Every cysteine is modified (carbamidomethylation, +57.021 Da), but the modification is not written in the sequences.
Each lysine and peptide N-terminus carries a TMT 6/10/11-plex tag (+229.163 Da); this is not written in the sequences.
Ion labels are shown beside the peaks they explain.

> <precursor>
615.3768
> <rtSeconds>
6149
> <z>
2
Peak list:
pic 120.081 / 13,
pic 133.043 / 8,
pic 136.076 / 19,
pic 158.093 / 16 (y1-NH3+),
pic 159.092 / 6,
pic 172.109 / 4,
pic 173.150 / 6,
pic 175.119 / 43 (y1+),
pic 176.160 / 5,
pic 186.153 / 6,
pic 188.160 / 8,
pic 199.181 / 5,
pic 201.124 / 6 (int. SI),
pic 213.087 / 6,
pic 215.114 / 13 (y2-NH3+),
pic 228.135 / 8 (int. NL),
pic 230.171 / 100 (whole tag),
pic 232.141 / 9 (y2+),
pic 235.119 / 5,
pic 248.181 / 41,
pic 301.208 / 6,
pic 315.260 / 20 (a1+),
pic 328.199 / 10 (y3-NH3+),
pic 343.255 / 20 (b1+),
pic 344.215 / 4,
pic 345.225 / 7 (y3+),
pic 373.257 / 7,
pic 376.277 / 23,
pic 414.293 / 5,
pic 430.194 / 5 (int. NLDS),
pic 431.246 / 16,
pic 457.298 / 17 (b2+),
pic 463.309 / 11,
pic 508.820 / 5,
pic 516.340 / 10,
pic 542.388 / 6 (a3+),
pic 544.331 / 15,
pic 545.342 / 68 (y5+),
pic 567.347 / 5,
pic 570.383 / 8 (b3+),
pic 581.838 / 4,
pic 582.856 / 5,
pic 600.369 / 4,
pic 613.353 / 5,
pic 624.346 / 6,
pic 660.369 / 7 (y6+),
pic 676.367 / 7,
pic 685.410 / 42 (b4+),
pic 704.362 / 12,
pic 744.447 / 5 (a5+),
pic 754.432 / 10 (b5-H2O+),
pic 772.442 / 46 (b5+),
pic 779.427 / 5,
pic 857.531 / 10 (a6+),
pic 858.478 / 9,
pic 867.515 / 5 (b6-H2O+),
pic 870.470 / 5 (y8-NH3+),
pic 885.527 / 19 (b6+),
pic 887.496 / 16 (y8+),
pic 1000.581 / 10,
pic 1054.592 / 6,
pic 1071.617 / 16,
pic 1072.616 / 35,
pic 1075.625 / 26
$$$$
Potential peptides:
#1 LNLDSIIGR, 0.99
Elemental formula: C51[13C]4H97N14[15N]O16
Theoretical neutral mass: 1228.7342 Da
Mass error: +3.9 ppm
Share of listed intensity explained: 57%
Precursor neutral mass: 1228.739 Da

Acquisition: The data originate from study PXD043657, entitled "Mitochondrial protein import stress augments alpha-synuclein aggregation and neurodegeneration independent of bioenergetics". Derived from Mus musculus. Experimental condition: material: spinal cord, Triton X-100 insoluble fraction; extract: 0.5% Triton X-100 insoluble fraction. Proteolysis: trypsin. These spectra were measured on Orbitrap Fusion Lumos.